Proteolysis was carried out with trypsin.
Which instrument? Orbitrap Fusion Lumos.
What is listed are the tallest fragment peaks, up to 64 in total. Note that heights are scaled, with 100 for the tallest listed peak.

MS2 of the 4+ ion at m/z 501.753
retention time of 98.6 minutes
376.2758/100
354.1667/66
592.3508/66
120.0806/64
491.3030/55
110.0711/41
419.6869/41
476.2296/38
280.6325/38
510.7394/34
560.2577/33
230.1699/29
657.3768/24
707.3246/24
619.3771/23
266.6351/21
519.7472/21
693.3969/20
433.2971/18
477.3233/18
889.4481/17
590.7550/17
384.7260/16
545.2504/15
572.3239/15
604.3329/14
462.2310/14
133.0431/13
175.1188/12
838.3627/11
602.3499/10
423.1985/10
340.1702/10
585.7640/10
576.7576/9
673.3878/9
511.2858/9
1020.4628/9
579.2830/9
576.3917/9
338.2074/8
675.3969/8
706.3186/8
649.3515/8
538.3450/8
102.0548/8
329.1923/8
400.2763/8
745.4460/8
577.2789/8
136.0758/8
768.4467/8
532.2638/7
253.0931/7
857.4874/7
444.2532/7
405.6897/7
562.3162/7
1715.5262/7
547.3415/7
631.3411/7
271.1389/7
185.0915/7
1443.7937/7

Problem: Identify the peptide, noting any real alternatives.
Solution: HDLGHFMLSC[Carbamidomethyl]LTTDK[TMT6plex]
Confidence: 99%

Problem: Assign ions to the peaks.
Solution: 376.2758: y1, 491.3030: y2, 592.3508: y3, 693.3969: y4, 253.0931: b2, 423.1985: b4, 560.2577: b5, 280.6325: b5++, 707.3246: b6, 354.1667: b6++, 838.3627: b7, 419.6869: b7++, 476.2296: b8++, 519.7472: b9++, 1020.4628: b9-H2O, 510.7394: b9-H2O++, 590.7550: b10-H2O++, 532.2638: a5, 110.0711: imm. H, 120.0806: imm. F, 133.0431: imm. C(cam), 230.1699: intact tag

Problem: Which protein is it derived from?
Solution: NAD(P)-binding domain-containing protein (BLVRB, A0ABI8AMX9), residues 201 to 215.

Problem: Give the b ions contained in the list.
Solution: b2, b4, b5, b6, b7, b8 and b9.